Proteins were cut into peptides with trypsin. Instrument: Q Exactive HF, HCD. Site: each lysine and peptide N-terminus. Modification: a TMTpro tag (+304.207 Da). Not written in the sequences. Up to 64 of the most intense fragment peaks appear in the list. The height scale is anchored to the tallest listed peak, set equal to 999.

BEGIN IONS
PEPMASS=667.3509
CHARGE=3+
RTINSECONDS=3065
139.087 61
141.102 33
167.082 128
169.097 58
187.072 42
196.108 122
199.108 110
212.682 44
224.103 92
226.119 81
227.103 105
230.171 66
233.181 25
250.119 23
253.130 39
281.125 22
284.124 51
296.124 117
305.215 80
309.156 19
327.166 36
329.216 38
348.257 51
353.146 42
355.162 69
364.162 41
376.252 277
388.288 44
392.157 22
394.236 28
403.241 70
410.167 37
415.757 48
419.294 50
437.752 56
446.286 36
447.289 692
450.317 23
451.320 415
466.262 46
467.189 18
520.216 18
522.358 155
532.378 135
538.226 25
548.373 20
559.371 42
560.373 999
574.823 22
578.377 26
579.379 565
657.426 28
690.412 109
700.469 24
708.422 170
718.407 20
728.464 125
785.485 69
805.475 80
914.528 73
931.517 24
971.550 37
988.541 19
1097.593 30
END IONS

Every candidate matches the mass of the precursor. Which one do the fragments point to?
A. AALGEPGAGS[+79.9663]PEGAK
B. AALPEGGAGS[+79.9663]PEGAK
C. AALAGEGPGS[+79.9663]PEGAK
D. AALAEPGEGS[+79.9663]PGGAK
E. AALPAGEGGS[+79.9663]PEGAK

It is E, AALPAGEGGS[+79.9663]PEGAK. Matched fragment ions of the b and y series: 10 for A, 11 for B, 10 for C, 7 for D and 14 for E.

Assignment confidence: 99%
Fragment annotation:
  141.102 PA-CO internal
  169.097 PA internal
  187.072 GE internal
  199.108 PE-CO internal
  226.119 PAG internal
  227.103 PE internal
  284.124 PEG internal
  305.215 cleaved tag
  348.257 a1
  355.162 PAGE internal
  376.252 b1
  394.236 y5-H2O^2
  403.241 y5^2
  419.294 a2
  437.752 y6-H3PO4^2
  447.289 b2
  451.320 y1
  466.262 y7-H3PO4^2
  522.358 y2
  532.378 a3
  560.373 b3
  579.379 y3
  657.426 b4
  690.412 y4-H2O
  700.469 a5
  708.422 y4
  728.464 b5
  785.485 b6
  805.475 y5
  914.528 b7
  931.517 y7-H3PO4
  971.550 b8
  988.541 y8-H3PO4
  1097.593 b10-H3PO4